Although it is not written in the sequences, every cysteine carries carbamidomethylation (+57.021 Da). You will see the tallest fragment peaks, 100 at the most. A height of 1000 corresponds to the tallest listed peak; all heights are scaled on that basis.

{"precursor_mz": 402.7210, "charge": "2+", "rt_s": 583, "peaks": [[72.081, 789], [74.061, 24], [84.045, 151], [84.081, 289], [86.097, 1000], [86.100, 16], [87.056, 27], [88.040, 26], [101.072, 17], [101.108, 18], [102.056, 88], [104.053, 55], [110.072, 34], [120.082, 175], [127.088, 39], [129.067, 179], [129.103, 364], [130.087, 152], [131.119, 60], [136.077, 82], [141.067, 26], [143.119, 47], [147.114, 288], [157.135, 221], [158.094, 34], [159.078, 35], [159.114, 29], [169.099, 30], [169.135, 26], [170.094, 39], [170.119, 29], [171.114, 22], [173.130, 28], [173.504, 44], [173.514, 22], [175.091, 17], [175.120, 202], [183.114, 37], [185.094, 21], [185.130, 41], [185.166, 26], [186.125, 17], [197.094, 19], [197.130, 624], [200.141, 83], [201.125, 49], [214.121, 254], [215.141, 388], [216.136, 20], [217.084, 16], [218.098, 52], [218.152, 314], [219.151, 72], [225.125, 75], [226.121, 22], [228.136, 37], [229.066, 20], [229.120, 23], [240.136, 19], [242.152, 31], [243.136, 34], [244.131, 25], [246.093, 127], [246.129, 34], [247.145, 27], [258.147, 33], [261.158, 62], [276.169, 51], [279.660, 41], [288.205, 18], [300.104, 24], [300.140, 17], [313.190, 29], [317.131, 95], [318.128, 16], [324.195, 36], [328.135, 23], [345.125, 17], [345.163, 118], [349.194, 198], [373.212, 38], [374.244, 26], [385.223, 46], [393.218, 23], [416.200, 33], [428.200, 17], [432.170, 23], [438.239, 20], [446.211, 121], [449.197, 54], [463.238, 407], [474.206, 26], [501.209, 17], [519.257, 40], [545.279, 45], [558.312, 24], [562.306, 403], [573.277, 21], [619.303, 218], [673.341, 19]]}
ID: EIVNMAK
Certainty: 0.99
Elemental formula: C34H61N9O11S | Monoisotopic mass: 803.4211 Da | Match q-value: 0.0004 | Protein match: Amidophosphoribosyltransferase (ADE4, P04046) | Organism: Saccharomyces cerevisiae | Stretches of unproven order: E1-I2
Peaks accounted for:
147.114: y1
218.152: y2
349.194: y3
463.238: y4
562.306: y5
243.136: b2
129.103: y1-H2O
130.087: y1-NH3
200.141: y2-H2O
201.125: y2-NH3
446.211: y4-NH3
545.279: y5-NH3
225.125: b2-H2O
324.195: b3-H2O
438.239: b4-H2O
102.056: a1
215.141: a2
186.125: VN-CO internal
214.121: VN internal
218.098: NM-CO internal
246.093: NM internal
317.131: NMA internal
345.163: VNM internal
416.200: VNMA internal
72.081: imm(V)
84.045: imm(E-H2O)
84.081: imm(K-NH3)
86.097: imm(L/I)
87.056: imm(N)
101.108: imm(K)
104.053: imm(M)

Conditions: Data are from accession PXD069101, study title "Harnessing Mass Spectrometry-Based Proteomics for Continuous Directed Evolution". Sample: Saccharomyces cerevisiae. Sample conditions: method: nano C18 LC, Orbitrap Fusion DDA, label-free. The sample was digested using trypsin. Tandem mass spectra were obtained by HCD.